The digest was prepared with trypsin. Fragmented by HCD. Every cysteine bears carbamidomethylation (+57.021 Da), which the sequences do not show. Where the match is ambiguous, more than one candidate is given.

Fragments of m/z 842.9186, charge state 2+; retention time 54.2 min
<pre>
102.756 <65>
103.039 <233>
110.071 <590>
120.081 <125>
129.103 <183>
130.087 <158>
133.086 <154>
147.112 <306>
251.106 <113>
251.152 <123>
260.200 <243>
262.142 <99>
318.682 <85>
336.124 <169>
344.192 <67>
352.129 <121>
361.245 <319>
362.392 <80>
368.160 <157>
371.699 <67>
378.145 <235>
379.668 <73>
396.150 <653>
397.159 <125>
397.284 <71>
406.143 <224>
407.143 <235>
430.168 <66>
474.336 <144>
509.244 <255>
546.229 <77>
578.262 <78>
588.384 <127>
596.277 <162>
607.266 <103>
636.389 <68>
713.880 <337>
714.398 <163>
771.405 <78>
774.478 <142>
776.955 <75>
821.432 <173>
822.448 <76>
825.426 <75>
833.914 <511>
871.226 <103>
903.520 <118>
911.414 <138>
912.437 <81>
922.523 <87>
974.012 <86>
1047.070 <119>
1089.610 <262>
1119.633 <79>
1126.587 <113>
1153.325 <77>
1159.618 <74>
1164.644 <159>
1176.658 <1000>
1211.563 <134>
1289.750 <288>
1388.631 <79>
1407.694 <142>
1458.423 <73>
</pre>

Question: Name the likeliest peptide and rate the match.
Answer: (+42.01)-TDHLSWEWNLTIK (prob. 99%)

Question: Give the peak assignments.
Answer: 110.071 imm H, 129.103 y1-H2O, 130.087 y1-NH3, 147.112 y1, 260.200 y2, 361.245 y3, 368.160 a3, 378.145 b3-H2O, 396.150 b3, 474.336 y4, 509.244 b4, 578.262 b5-H2O, 588.384 y5, 596.277 b5, 713.880 y11^2, 771.405 y12^2, 833.914 precursor-H2O^2, 903.520 y7, 911.414 b7

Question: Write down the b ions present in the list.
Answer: b3, b4, b5 and b7.